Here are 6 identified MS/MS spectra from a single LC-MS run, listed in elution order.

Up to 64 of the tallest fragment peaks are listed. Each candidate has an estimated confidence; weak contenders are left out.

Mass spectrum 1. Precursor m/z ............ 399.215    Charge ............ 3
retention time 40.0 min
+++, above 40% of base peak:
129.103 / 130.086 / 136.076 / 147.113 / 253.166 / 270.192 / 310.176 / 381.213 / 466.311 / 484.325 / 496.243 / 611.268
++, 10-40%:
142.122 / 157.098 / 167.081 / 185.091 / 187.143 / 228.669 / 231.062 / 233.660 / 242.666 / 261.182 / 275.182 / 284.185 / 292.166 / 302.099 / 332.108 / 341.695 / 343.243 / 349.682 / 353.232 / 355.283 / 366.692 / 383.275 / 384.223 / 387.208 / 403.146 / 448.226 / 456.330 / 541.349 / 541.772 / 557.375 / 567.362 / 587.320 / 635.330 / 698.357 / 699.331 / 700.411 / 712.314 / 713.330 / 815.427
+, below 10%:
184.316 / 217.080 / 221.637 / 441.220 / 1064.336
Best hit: IRITTDDAYK
Estimated confidence: firm
Could also be: -
Ion assignments:
129.103  y1-H2O
130.086  y1-NH3
136.076  Imm-Y
147.113  y1
217.080  int. TD
231.062  int. DD
233.660  b4-H2O++
242.666  b4++
253.166  b2-NH3
270.192  b2
284.185  b5-H2O++
292.166  y2-H2O
302.099  int. DDA
310.176  y2
332.108  int. TDD
341.695  b6-H2O++
355.283  a3
381.213  y3
383.275  b3
403.146  int. TDDA
456.330  a4
466.311  b4-H2O
484.325  b4
496.243  y4
541.772  y9++
567.362  b5-H2O
611.268  y5
712.314  y6
815.427  b7

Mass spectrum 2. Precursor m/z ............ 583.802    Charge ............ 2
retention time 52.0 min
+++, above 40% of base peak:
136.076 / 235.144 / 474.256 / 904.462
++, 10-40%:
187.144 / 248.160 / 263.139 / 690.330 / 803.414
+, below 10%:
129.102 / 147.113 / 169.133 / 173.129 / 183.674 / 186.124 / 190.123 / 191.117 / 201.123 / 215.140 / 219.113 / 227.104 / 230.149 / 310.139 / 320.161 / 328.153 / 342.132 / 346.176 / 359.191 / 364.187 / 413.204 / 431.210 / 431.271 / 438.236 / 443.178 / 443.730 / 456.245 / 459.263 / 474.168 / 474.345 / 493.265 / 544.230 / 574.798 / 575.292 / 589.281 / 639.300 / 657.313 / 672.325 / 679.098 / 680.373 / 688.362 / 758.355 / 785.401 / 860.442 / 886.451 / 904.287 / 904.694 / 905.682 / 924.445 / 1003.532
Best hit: YVTLTDPETK
Estimated confidence: firm
Could also be: -
Ion assignments:
129.102  y1-H2O
136.076  Imm-Y
147.113  y1
173.129  int. VT-CO
187.144  int. TL-CO
201.123  int. VT
215.140  int. TL
227.104  int. PE
230.149  y2-H2O
235.144  a2
248.160  y2
263.139  b2
310.139  int. PET-H2O
328.153  int. PET
342.132  int. DPE
346.176  b3-H2O
359.191  y3-H2O
364.187  b3
443.178  int. TDPE
443.730  y8-H2O++
456.245  y4-H2O
459.263  b4-H2O
474.256  y4
493.265  y9-H2O++
574.798  parent-H2O++
575.292  parent-NH3++
589.281  y5
672.325  y6-H2O
690.330  y6
785.401  y7-H2O
803.414  y7
886.451  y8-H2O
904.462  y8
1003.532  y9

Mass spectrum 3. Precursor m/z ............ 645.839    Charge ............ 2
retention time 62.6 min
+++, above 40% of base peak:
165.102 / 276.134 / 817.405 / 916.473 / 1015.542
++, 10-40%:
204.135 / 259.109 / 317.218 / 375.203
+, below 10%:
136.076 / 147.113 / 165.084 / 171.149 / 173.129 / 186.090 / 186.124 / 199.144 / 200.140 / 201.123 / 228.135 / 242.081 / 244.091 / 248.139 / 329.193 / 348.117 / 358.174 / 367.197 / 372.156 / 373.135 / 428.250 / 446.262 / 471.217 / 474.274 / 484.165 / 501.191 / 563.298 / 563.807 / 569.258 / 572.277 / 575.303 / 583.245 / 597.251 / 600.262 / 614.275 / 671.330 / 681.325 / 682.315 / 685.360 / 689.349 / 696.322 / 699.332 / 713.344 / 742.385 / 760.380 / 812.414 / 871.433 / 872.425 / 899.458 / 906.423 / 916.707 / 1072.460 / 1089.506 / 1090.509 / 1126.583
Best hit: FQVVGANEEIGK
Estimated confidence: firm
Could also be: -
Ion assignments:
147.113  y1
171.149  int. VV-CO
186.124  y2-H2O
199.144  int. VV
200.140  int. QV-CO
204.135  y2
228.135  int. QV
244.091  int. NE
248.139  a2
259.109  b2-NH3
276.134  b2
317.218  y3
358.174  b3-NH3
373.135  int. NEE
375.203  b3
428.250  y4-H2O
446.262  y4
474.274  b4
563.298  y11-H2O++
575.303  y5
671.330  y6-H2O
689.349  y6
760.380  y7
817.405  y8
916.473  y9
1015.542  y10
1126.583  y11-NH3

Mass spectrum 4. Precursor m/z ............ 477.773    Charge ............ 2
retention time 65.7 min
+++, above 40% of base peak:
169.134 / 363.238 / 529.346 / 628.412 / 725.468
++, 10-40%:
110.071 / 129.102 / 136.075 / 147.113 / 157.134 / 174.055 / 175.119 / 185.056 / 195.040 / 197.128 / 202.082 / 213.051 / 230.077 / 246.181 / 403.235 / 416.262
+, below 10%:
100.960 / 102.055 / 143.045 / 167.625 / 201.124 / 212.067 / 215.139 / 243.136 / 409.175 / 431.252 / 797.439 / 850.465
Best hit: DNPVLQLR
Estimated confidence: firm
Could also be: -
Ion assignments:
169.134  int. PV-CO
175.119  y1
197.128  int. PV
202.082  a2
212.067  b2-H2O
213.051  b2-NH3
230.077  b2
363.238  y6++
409.175  b4-NH3
416.262  y3
529.346  y4
628.412  y5
725.468  y6

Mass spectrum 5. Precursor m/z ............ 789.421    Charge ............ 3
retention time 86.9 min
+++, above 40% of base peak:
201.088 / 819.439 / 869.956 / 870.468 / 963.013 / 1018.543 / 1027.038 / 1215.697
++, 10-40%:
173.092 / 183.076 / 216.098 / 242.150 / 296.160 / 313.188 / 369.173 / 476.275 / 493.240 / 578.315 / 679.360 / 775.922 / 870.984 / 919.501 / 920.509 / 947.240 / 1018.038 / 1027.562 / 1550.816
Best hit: EAIQSVTSPTHPLSVTIESLEK
Estimated confidence: good
Could also be: -
Ion assignments:
173.092  a2
183.076  b2-H2O
201.088  b2
216.098  int. QS
242.150  int. IQ
296.160  b3-H2O
313.188  int. AIQ
476.275  y4
775.922  y14++
819.439  y7
869.956  y16++
919.501  y17++
963.013  y18++
1018.038  y19-H2O++
1018.543  y19-NH3++
1027.038  y19++
1215.697  y11
1550.816  y14

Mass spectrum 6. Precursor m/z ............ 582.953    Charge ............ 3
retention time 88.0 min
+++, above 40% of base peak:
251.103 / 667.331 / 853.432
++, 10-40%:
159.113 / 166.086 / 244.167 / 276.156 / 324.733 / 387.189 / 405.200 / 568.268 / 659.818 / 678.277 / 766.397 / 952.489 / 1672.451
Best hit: DYSGTTAVVSVVYEEK
Estimated confidence: good
Could also be: -
Ion assignments:
251.103  a2
276.156  y2
387.189  y3-H2O
405.200  y3
568.268  y4
667.331  y5
678.277  b7-H2O
766.397  y6
853.432  y7
952.489  y8

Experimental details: The study covers Ramazzottius varieornatus and Hypsibius exemplaris. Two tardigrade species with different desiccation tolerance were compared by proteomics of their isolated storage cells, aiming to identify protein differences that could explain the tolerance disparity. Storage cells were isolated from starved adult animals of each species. Experimental condition: material: storage cells; treatment: starved 48 h. For digestion, trypsin was used. MS/MS on Orbitrap Exploris 480, fragmentation by HCD.